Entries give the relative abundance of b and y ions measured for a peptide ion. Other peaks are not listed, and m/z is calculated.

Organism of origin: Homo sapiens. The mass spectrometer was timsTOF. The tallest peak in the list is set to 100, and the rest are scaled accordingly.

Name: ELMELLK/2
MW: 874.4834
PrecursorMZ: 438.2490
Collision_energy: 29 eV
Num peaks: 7
260.197 62 y2
373.281 100 y3
374.174 97 b3
502.324 85 y4
503.217 57 b4
633.364 95 y5
746.448 40 y6

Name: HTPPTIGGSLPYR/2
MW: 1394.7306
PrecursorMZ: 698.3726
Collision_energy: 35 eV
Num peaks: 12
239.114 72 b2
635.351 35 y5
647.351 100 b6
692.373 62 y6
749.394 71 y7
848.426 64 b9
862.478 29 y8
961.510 83 b10
963.526 49 y9
1060.579 43 y10
1157.631 82 y11
1258.679 28 y12

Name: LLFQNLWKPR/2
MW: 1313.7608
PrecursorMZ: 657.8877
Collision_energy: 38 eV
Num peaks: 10
272.172 46 y2
374.244 100 b3
400.267 33 y3
586.346 45 y4
616.345 61 b5
699.430 45 y5
813.473 55 y6
941.532 39 y7
1088.600 9 y8
1201.684 9 y9

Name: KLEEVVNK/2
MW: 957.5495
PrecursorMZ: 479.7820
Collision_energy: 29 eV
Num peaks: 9
360.224 39 y3
371.229 48 b3
459.293 34 y4
500.271 90 b4
599.340 100 b5
698.408 51 b6
717.378 32 y6
812.451 41 b7
830.462 56 y7

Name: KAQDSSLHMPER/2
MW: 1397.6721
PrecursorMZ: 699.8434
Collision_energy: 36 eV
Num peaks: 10
401.214 71 y3
443.225 100 b4
532.255 83 y4
617.289 46 b6
669.314 84 y5
867.432 98 b8
956.462 50 y8
1071.489 40 y9
1199.547 16 y10
1270.584 59 y11

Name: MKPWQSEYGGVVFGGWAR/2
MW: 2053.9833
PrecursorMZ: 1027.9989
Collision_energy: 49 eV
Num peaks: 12
260.143 94 b2
432.235 64 y3
546.278 77 y5
671.333 91 b5
693.347 97 y6
792.415 67 y7
891.484 83 y8
948.505 14 y9
1005.526 50 y10
1050.471 100 b8
1168.590 43 y11
1297.632 23 y12

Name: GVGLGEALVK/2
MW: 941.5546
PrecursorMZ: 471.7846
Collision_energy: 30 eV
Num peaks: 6
359.265 84 y3
430.302 100 y4
559.345 76 y5
616.366 93 y6
729.451 71 y7
786.472 23 y8

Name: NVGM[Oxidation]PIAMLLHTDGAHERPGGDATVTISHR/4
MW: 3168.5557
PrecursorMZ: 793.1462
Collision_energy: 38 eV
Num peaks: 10
214.119 13 b2
271.140 57 b3
399.210 51 y3
418.175 73 b4
880.943 94 y17++
884.495 66 y8
988.980 100 y19++
1170.594 86 y22++
1210.617 60 y12
1376.701 35 y26++

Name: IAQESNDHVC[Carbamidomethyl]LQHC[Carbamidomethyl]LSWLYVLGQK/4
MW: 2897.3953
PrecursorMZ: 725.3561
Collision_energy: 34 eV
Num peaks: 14
313.187 99 b3
332.193 63 y3
445.277 50 y4
503.790 57 y8++
544.345 100 y5
698.320 10 b12++
707.409 46 y6
820.493 87 y7
846.865 46 b14++
1006.572 18 y8
1093.604 68 y9
1096.504 52 b18++
1178.036 57 b19++
1206.688 21 y10

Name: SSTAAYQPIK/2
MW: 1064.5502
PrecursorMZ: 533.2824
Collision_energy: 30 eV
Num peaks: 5
357.250 67 y3
648.372 69 y5
719.409 100 y6
790.446 66 y7
891.493 23 y8

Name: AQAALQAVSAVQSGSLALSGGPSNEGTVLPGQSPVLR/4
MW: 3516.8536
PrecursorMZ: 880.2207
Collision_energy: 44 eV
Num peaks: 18
427.248 100 y8++
455.261 53 b5
483.790 58 y9++
484.324 42 y4
571.356 33 y5
583.320 30 b6
612.359 58 y12++
654.357 41 b7
699.415 44 y6
753.425 53 b8
756.436 44 y7
825.944 47 y16++
840.457 28 b9
853.489 64 y8
854.455 29 y17++
926.482 15 y19++
966.573 26 y9
1065.641 29 y10